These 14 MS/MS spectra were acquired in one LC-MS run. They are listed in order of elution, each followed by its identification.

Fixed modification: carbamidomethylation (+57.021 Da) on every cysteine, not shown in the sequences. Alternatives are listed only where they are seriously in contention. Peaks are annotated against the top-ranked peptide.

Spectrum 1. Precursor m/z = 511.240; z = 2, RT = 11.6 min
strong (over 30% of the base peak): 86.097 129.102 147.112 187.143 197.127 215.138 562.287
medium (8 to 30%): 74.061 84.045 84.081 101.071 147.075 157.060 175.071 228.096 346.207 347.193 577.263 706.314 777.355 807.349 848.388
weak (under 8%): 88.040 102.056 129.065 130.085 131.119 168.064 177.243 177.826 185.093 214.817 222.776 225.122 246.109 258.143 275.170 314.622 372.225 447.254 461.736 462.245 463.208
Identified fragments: y1 at 147.112 | y4 at 463.208 | y5 at 577.263 | y6 at 706.314 | y7 at 807.349 | b2 at 215.138 | y1-H2O at 129.102 | y1-NH3 at 130.085 | b2-H2O at 197.127 | a1 at 74.061 | a2 at 187.143 | immonium E-H2O at 84.045 | immonium K-NH3 at 84.081 | immonium L/I at 86.097 | immonium D at 88.040 | immonium E at 102.056
Possible peptides:
* TLTENDNSK [confident, 99%]
Elemental formula: C40H68N12O19
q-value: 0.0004
Precursor neutral mass: 1020.465 Da
Residues the ladder does not order: T1-L2, D6-S8

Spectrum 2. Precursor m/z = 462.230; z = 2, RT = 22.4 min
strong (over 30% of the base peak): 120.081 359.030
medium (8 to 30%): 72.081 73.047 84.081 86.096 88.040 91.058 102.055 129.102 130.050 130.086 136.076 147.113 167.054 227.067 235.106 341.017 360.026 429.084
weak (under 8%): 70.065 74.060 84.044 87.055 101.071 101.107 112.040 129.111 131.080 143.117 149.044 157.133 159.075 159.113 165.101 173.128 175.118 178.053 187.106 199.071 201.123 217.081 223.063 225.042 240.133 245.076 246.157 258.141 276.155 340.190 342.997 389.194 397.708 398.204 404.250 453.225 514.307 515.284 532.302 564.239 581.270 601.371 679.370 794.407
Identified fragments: y1 at 147.113 | y2 at 276.155 | y3 at 404.250 | y4 at 532.302 | y5 at 679.370 | y5 2+ at 340.190 | y6 at 794.407 | y6 2+ at 397.708 | b1 at 130.050 | b2 at 245.076 | y1-H2O at 129.102 | y1-NH3 at 130.086 | y2-H2O at 258.141 | y4-H2O at 514.307 | y4-NH3 at 515.284 | y6-NH3 2+ at 389.194 | b2-H2O at 227.067 | a1 at 102.055 | a2 at 217.081 | precursor-H2O 2+ at 453.225 | immonium E-H2O at 84.044 | immonium K-NH3 at 84.081 | immonium D at 88.040 | immonium Q at 101.071 | immonium K at 101.107 | immonium F at 120.081
Possible peptides:
* [Acetyl]-SDFQKEK [fairly confident, 90%]
Elemental formula: C40H62N10O15
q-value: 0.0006
Precursor neutral mass: 922.445 Da
Residues the ladder does not order: none

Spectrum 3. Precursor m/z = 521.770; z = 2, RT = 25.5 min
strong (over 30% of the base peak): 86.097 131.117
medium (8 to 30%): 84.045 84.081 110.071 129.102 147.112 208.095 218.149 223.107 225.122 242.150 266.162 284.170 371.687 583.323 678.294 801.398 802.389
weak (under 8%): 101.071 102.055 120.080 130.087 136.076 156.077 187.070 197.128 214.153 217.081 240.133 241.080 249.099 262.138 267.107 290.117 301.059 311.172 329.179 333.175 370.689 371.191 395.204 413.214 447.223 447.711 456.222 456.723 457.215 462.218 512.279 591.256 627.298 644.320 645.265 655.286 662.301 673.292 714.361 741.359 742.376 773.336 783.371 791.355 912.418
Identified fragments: y1 at 147.112 | y2 at 284.170 | y3 at 413.214 | y4 at 512.279 | y5 at 583.323 | y6 at 714.361 | y7 at 801.398 | b2 at 242.150 | b3 at 329.179 | y1-H2O at 129.102 | y1-NH3 at 130.087 | y2-H2O at 266.162 | y3-H2O at 395.204 | y7-H2O at 783.371 | y8-NH3 at 912.418 | y8-H2O 2+ at 456.222 | y8-NH3 2+ at 456.723 | b2-NH3 at 225.122 | b3-H2O at 311.172 | b7-H2O at 741.359 | a2 at 214.153 | internal EH-H2O at 249.099 | internal EH at 267.107 | internal SMA at 290.117 | immonium E-H2O at 84.045 | immonium K-NH3 at 84.081 | immonium L/I at 86.097 | immonium Q at 101.071 | immonium E at 102.055 | immonium H at 110.071
Possible peptides:
* LQSMAVEHK [confident, 99%]
Elemental formula: C44H75N13O14S
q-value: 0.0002
Precursor neutral mass: 1041.525 Da
Residues the ladder does not order: L1-Q2

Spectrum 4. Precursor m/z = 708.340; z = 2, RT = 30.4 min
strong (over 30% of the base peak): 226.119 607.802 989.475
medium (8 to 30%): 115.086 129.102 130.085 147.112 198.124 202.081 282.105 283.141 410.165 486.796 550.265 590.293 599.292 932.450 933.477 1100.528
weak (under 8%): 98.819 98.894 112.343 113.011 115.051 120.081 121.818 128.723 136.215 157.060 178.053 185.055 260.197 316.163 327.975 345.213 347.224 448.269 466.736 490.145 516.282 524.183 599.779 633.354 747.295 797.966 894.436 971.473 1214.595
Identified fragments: y1 at 147.112 | y2 at 260.197 | y3 at 347.224 | y4 at 448.269 | y6 at 633.354 | y9 2+ at 466.736 | y10 at 989.475 | y12 at 1214.595 | y12 2+ at 607.802 | b2 at 202.081 | y1-H2O at 129.102 | y1-NH3 at 130.085 | y10-H2O at 971.473 | y11-NH3 at 1100.528 | y11-H2O 2+ at 550.265 | y12-NH3 2+ at 599.292 | b2-NH3 at 185.055 | b3-NH3 at 282.105 | b4-NH3 at 410.165 | internal PQ-CO at 198.124 | internal PQ at 226.119 | internal PQG at 283.141
Possible peptides:
* SNPQGPSDNATSIK [confident, 99%]
Elemental formula: C57H94N18O24
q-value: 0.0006
Precursor neutral mass: 1414.665 Da
Residues the ladder does not order: S1-N2, P3-Q4, P6-D8, N9-A10

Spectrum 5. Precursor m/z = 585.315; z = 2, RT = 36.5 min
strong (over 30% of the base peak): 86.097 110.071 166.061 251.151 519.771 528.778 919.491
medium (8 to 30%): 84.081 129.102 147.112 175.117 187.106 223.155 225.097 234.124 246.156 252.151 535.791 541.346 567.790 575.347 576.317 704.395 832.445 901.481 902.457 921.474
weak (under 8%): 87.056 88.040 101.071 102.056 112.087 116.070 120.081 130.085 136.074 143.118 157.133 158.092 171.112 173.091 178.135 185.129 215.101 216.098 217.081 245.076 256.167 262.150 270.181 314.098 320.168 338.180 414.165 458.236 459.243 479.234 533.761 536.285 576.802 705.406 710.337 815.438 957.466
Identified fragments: y1 at 175.117 | y2 at 262.150 | y5 at 575.347 | y6 at 704.395 | y7 at 832.445 | y8 at 919.491 | y9 2+ at 528.778 | b2 at 251.151 | b3 at 338.180 | y1-NH3 at 158.092 | y7-NH3 at 815.438 | y8-H2O at 901.481 | y8-NH3 at 902.457 | y9-H2O 2+ at 519.771 | b3-H2O at 320.168 | a2 at 223.155 | precursor-H2O 2+ at 576.317 | precursor-NH3 2+ at 576.802 | internal SQ at 216.098 | internal ES at 217.081 | internal HS at 225.097 | immonium L/I at 86.097 | immonium Q at 101.071 | immonium E at 102.056 | immonium H at 110.071 | immonium R-NH3 at 112.087
Possible peptides:
* IHSQESLLSR [confident, 99%]
Elemental formula: C49H84N16O17
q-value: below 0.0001
Precursor neutral mass: 1168.615 Da
Residues the ladder does not order: S6-L8

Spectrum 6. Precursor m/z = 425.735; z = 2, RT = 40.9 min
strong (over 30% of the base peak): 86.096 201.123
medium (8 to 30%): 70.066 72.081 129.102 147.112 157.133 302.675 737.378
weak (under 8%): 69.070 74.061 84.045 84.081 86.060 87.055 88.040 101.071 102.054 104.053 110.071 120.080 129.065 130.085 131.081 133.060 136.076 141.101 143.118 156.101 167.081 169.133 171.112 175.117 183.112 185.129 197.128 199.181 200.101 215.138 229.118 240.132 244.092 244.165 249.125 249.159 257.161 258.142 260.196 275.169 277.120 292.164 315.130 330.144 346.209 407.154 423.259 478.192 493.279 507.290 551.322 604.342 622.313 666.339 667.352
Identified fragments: y1 at 147.112 | y2 at 260.196 | y3 at 423.259 | y4 at 551.322 | y5 at 666.339 | y6 at 737.378 | b2 at 185.129 | y1-H2O at 129.102 | y1-NH3 at 130.085 | a2 at 157.133 | internal DQ at 244.092 | internal ADQ at 315.130 | internal DQY at 407.154 | internal ADQY at 478.192 | immonium Q-NH3 at 84.045 | immonium K-NH3 at 84.081 | immonium L/I at 86.096 | immonium D at 88.040 | immonium Q at 101.071 | immonium Y at 136.076
Possible peptides:
* IADQYLK [confident, 99%]
Elemental formula: C39H63N9O12
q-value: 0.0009
Precursor neutral mass: 849.455 Da
Residues the ladder does not order: none

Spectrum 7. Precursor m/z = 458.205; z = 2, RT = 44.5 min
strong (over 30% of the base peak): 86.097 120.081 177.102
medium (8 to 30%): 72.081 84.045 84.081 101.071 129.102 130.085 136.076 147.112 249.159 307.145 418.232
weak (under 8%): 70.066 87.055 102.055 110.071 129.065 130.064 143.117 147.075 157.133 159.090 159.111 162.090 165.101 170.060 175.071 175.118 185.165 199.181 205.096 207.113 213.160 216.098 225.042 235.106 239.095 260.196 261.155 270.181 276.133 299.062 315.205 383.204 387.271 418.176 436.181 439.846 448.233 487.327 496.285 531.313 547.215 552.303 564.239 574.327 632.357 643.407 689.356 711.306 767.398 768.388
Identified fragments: y1 at 147.112 | y2 at 307.145 | y3 at 436.181 | y4 at 564.239 | y5 at 711.306 | b2 at 205.096 | y1-H2O at 129.102 | y1-NH3 at 130.085 | y3-H2O at 418.176 | y4-NH3 at 547.215 | a2 at 177.102 | immonium E-H2O at 84.045 | immonium K-NH3 at 84.081 | immonium Q at 101.071 | immonium E at 102.055 | immonium F at 120.081
Possible peptides:
* GFFQECK [confident, 99%]
Elemental formula: C41H58N10O12S
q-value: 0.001
Precursor neutral mass: 914.395 Da
Residues the ladder does not order: G1-F2

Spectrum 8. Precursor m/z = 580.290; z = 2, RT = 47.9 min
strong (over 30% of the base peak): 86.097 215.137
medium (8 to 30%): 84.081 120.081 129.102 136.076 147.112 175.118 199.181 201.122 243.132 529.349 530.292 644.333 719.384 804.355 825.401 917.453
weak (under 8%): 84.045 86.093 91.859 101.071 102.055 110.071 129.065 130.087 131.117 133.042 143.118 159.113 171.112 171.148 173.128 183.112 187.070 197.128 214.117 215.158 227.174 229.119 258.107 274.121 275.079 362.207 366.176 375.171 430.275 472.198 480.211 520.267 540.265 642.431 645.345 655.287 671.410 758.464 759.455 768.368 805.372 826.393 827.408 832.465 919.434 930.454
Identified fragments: y1 at 147.112 | y4 at 362.207 | y6 at 530.292 | y7 at 644.333 | y8 at 804.355 | y9 at 917.453 | b2 at 243.132 | y1-H2O at 129.102 | y1-NH3 at 130.087 | y2-NH3 at 201.122 | a2 at 215.137 | internal AG-CO at 101.071 | internal AG at 129.065 | internal LC at 274.121 | internal CN at 275.079 | immonium E-H2O at 84.045 | immonium K-NH3 at 84.081 | immonium L/I at 86.097 | immonium E at 102.055 | immonium C(cam) at 133.042
Possible peptides:
* LELCNPAGSAK [confident, 99%]
Elemental formula: C48H82N14O17S
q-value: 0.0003
Precursor neutral mass: 1158.565 Da
Residues the ladder does not order: L1-E2, P6-A7, G8-A10

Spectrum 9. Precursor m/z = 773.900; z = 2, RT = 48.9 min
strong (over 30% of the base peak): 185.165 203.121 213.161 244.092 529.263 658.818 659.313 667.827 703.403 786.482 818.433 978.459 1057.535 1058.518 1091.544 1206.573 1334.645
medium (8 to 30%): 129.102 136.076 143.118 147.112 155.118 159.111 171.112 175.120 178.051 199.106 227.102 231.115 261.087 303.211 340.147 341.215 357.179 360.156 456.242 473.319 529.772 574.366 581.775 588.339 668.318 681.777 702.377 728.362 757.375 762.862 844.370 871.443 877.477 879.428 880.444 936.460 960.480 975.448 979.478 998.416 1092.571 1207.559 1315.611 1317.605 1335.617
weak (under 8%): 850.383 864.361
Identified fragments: y1 at 147.112 | y2 at 303.211 | y4 at 473.319 | y5 at 574.366 | y6 at 703.403 | y7 at 818.433 | y8 at 978.459 | y9 at 1091.544 | y10 at 1206.573 | y11 at 1334.645 | y11 2+ at 667.827 | b2 at 213.161 | b3 at 341.215 | b4 at 456.242 | b7 at 844.370 | y1-H2O at 129.102 | y11-NH3 at 1317.605 | y11-H2O 2+ at 658.818 | y11-NH3 2+ at 659.313 | a2 at 185.165 | internal GI-CO at 143.118 | internal GI at 171.112 | internal QD at 244.092
Possible peptides:
* LVQDLCDETGIRK [confident, 99%]
Elemental formula: C64H111N19O23S
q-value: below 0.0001
Precursor neutral mass: 1545.785 Da
Residues the ladder does not order: L1-V2, G10-I11

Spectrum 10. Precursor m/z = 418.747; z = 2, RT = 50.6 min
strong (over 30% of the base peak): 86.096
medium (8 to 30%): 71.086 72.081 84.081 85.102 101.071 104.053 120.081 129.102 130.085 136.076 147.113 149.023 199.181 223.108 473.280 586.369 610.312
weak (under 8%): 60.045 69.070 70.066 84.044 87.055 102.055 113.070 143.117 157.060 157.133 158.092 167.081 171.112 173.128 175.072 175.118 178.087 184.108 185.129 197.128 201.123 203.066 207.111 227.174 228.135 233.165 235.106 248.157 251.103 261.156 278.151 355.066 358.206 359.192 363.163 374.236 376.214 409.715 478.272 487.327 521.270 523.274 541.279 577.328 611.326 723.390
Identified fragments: y1 at 147.113 | y2 at 248.157 | y3 at 376.214 | y4 at 523.274 | y5 at 610.312 | y6 at 723.390 | b2 at 227.174 | y1-H2O at 129.102 | y1-NH3 at 130.085 | y3-H2O at 358.206 | y3-NH3 at 359.192 | a2 at 199.181 | internal SFQ at 363.163 | immonium S at 60.045 | immonium Q-NH3 at 84.044 | immonium K-NH3 at 84.081 | immonium L/I at 86.096 | immonium Q at 101.071 | immonium F at 120.081
Possible peptides:
* LISFQTK [fairly confident, 95%]
Elemental formula: C39H65N9O11
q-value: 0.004
Precursor neutral mass: 835.479 Da
Residues the ladder does not order: none

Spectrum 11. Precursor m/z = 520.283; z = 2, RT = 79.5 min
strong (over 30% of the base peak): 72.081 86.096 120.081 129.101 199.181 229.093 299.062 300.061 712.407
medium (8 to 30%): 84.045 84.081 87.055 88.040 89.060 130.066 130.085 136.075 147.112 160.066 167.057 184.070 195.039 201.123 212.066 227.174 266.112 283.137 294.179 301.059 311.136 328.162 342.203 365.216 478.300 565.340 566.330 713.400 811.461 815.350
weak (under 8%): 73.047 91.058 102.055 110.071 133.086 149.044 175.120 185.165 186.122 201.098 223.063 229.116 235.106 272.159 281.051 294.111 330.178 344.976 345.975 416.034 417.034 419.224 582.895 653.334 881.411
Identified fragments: y1 at 147.112 | y2 at 294.179 | y3 at 365.216 | y4 at 478.300 | y5 at 565.340 | y6 at 712.407 | y7 at 811.461 | b2 at 229.093 | b3 at 328.162 | y1-H2O at 129.101 | y1-NH3 at 130.085 | b2-NH3 at 212.066 | b3-NH3 at 311.136 | a1 at 87.055 | a2 at 201.098 | internal SI at 201.123 | internal FS at 235.106 | internal SIA at 272.159 | immonium V at 72.081 | immonium K-NH3 at 84.081 | immonium L/I at 86.096 | immonium F at 120.081
Possible peptides:
* NNVFSIAFK [confident, 99%]
Elemental formula: C49H74N12O13
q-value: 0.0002
Precursor neutral mass: 1038.551 Da
Residues the ladder does not order: none

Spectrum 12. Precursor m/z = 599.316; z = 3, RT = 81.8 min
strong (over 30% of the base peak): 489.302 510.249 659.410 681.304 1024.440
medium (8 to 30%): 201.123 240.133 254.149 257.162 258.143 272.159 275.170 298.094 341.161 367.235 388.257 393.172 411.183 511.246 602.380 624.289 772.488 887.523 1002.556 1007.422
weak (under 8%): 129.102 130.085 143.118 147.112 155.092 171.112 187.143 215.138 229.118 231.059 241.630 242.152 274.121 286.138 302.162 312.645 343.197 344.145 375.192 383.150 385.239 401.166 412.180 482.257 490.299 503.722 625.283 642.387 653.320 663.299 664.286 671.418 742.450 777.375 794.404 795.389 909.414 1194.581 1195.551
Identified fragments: y1 at 147.112 | y2 at 275.170 | y3 at 388.257 | y4 at 489.302 | y5 at 602.380 | y6 at 659.410 | y7 at 772.488 | y8 at 887.523 | y9 at 1002.556 | b2 at 298.094 | b3 at 411.183 | b4 at 510.249 | b5 at 624.289 | b5 2+ at 312.645 | b6 at 681.304 | b6 2+ at 341.161 | b7 at 794.404 | b8 at 909.414 | b9 at 1024.440 | b11 at 1194.581 | y1-H2O at 129.102 | y1-NH3 at 130.085 | y2-H2O at 257.162 | y2-NH3 at 258.143 | y6-NH3 at 642.387 | b3-H2O at 393.172 | b6-H2O at 663.299 | b6-NH3 at 664.286 | b7-NH3 at 777.375 | b9-NH3 at 1007.422 | b9-H2O 2+ at 503.722 | a4 at 482.257 | a6 at 653.320 | internal GL-CO at 143.118 | internal GL at 171.112 | internal IT-CO at 187.143 | internal LD-CO at 201.123 | internal IT at 215.138 | internal LD at 229.118 | internal DD at 231.059 | internal GIT-H2O at 254.149 | internal GIT at 272.159 | internal CL at 274.121 | internal GLD at 286.138 | internal TLQ at 343.197 | internal LDD at 344.145 | internal GLDD at 401.166
Possible peptides:
* HCLVNGLDDIGITLQK [confident, 99%]
Elemental formula: C77H130N22O25S
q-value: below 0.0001
Precursor neutral mass: 1794.926 Da
Residues the ladder does not order: H1-C2

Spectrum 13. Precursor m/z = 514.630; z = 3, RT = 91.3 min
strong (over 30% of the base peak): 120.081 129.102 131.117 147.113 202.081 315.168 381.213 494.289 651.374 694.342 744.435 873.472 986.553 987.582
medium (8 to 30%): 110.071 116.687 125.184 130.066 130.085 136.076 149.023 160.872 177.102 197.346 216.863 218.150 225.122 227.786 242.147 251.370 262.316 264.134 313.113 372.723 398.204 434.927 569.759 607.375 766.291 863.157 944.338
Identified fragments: y1 at 147.113 | y2 at 218.150 | y3 at 381.213 | y4 at 494.289 | y5 at 607.375 | y6 at 744.435 | y6 2+ at 372.723 | y7 at 873.472 | y8 at 986.553 | b2 at 242.147 | y1-H2O at 129.102 | y1-NH3 at 130.085 | b2-NH3 at 225.122 | b6-H2O at 651.374 | internal SN at 202.081 | immonium H at 110.071 | immonium Y at 136.076
Possible peptides:
* LQSNILEHLLYAK [fairly confident, 90%]
Elemental formula: C71H116N18O20
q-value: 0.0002
Precursor neutral mass: 1540.868 Da
Residues the ladder does not order: L1-Q2, S3-I5

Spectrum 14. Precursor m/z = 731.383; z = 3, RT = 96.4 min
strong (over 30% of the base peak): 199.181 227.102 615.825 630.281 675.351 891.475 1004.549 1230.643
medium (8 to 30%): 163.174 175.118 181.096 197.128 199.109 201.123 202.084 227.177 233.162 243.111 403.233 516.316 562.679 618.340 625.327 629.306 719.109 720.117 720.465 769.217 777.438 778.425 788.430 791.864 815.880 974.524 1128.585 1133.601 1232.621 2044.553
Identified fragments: y1 at 175.118 | y3 at 403.233 | y4 at 516.316 | y6 at 777.438 | y7 at 891.475 | y8 at 1004.549 | y9 at 1133.601 | y10 at 1230.643 | y10 2+ at 615.825 | b6-H2O at 629.306 | b6-NH3 at 630.281 | internal TP-H2O at 181.096 | internal TP at 199.109 | internal LI-CO at 199.181 | internal PE at 227.102 | internal LI at 227.177 | internal AGN at 243.111
Possible peptides:
* QYAGNLITTPEINNFIVER [fairly confident, 90%]
Elemental formula: C98H154N26O31
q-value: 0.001
Precursor neutral mass: 2191.127 Da
Residues the ladder does not order: Q1-T9, N14-F15, V17-E18

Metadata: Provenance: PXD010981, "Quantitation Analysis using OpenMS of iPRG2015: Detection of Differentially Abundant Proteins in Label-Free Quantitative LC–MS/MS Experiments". The material is from Saccharomyces cerevisiae. Experimental condition: strain: S288c (ATCC 204508); material: tryptic digest of whole cells with spiked-in protein digests; spike-in mixture: sample 1. Protease: trypsin. Fragmentation by HCD; spectra measured on Q Exactive.